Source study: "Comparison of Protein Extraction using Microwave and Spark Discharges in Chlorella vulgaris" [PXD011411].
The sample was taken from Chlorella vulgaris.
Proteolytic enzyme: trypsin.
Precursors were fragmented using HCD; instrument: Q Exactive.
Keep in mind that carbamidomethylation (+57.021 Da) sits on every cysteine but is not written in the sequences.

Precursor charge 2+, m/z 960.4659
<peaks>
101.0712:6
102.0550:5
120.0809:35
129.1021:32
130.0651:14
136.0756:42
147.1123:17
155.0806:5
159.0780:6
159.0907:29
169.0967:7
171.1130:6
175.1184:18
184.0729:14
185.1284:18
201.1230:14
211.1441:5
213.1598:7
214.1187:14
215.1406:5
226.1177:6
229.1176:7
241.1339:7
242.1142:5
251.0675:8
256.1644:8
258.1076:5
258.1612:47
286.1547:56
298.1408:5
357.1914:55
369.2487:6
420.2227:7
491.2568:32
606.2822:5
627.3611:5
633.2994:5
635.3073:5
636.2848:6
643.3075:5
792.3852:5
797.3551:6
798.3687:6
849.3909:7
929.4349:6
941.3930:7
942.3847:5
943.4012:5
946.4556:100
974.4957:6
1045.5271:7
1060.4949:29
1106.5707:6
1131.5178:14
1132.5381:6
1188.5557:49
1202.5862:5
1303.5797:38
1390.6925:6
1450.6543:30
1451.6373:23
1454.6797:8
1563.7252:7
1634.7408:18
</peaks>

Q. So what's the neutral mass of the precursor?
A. The neutral mass is 1918.917 Da, from (m/z − 1.00728) × 2.

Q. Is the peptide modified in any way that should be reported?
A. Modifications to report: none.

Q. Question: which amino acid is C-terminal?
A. Arginine, R.

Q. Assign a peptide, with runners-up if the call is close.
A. WVALFDGANPGSVDATSGR
Probability: 0.99

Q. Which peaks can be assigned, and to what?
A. [(120.0809, "imm. F"), (155.0806, "int. PG"), (159.0907, "imm. W"), (171.1130, "int. VA"), (175.1184, "y1"), (185.1284, "int. AL"), (242.1142, "int. PGS"), (258.1612, "a2"), (286.1547, "b2"), (357.1914, "b3"), (420.2227, "y4"), (491.2568, "y5"), (606.2822, "y6"), (792.3852, "y8"), (849.3909, "y9"), (929.4349, "y10-NH3"), (946.4556, "y10"), (1060.4949, "y11"), (1188.5557, "y13"), (1303.5797, "y14"), (1450.6543, "y15"), (1563.7252, "y16")]

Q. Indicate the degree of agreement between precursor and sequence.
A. theoretical_mz=960.4659; error=0.0 ppm.

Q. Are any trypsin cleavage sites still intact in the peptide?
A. Zero missed sites.

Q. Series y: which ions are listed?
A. y1, y4, y5, y6, y8, y9, y10, y11, y13, y14, y15 and y16.